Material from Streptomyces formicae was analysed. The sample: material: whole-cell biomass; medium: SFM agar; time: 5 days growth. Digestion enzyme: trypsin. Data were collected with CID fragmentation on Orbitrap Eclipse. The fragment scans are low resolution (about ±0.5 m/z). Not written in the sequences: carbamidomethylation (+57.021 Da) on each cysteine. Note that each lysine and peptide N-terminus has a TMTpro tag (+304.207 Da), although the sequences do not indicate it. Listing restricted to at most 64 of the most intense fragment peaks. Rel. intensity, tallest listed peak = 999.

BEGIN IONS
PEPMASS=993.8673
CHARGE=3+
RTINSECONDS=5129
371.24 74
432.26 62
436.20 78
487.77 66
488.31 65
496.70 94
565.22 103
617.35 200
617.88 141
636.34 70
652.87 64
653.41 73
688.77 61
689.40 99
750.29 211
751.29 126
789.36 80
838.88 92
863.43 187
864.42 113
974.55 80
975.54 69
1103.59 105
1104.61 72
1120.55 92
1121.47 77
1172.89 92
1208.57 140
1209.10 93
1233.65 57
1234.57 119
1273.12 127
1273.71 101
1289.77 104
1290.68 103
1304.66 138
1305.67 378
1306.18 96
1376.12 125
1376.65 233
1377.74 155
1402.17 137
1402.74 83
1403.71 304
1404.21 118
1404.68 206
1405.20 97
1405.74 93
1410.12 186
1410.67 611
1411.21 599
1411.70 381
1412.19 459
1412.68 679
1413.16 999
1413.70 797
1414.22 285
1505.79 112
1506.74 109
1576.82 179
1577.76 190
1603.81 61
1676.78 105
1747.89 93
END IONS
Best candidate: MEANLEQLAVAESWENGKPVR
Confidence in the match: very strong, 99%
PTMs: only the fixed ones | Chemical formula: C118[13C]14H213N31[15N]4O40S | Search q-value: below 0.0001 | Protein match: Aldehyde dehydrogenase (KY5_0560, A0A291Q245) | Taxon: Streptomyces formicae | Stretches of unproven order: E6-Q7, N16-K18, P19-R21
Fragment matches:
ion	m/z
y(3)	371.24
b(5)^2	432.26
b(1)	436.20
y(6)^2	487.77
b(6)^2 or y(10)-H2O^3	496.70
b(2)	565.22
b(8)^2	617.35
b(3)	636.34
b(9)^2	652.87
y(9)^2	688.77
b(4)	750.29
b(4) isotope	751.29
y(11)^2	789.36
y(12)^2	838.88
b(5)	863.43
b(5) isotope	864.42
y(6)	974.55
y(7)	1103.59
y(7) isotope	1104.61
b(7)	1120.55
b(7) isotope	1121.47
y(18)^2	1172.89
y(19)^2	1208.57
b(8)	1233.65
y(20)^2	1273.12
y(8)	1289.77
y(8) isotope	1290.68
b(9)	1304.66
b(18)^2	1305.67
y(9)	1376.65
y(9) isotope	1377.74
b(10)	1403.71
y(10)	1505.79
y(10) isotope	1506.74
y(11)	1576.82
y(11) isotope	1577.76
b(12)	1603.81